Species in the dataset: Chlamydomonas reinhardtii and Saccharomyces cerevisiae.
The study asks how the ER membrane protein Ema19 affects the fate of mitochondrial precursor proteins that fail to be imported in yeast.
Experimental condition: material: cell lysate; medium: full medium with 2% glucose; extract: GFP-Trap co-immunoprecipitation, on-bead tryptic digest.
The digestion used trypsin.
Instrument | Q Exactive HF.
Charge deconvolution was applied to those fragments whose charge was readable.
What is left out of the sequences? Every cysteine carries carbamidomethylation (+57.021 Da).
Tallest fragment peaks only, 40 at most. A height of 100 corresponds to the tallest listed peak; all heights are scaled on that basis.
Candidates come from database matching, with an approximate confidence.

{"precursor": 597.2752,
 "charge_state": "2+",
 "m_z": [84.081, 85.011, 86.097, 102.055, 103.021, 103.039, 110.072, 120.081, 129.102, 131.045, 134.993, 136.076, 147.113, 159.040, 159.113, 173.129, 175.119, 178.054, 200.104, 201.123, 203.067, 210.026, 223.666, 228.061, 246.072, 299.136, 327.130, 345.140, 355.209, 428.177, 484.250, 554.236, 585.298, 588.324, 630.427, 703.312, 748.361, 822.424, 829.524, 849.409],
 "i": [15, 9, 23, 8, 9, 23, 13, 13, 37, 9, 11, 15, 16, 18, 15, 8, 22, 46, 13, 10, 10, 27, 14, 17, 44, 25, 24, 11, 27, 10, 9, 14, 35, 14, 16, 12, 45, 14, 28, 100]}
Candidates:
#1 [Carbamyl]-DSVTYTEHAK - 0.85
Mods: carbamylation on the N-terminus
Source protein: Histone H4 (HHF1, P02309)
Position in protein: 69-78
Taxon: Saccharomyces cerevisiae
Residues whose order the peaks leave open: H8-A9
Fragment assignments: 147.113 is y1, 355.209 is y3, 484.250 is y4, 585.298 is y5, 748.361 is y6, 849.409 is y7, 159.040 is b1, 246.072 is b2, 345.140 is b3, 129.102 is y1-H2O, 201.123 is y2-NH3, 228.061 is b2-H2O, 327.130 is b3-H2O, 428.177 is b4-H2O, 131.045 is a1, 84.081 is imm K-NH3, 102.055 is imm E, 110.072 is imm H, 136.076 is imm Y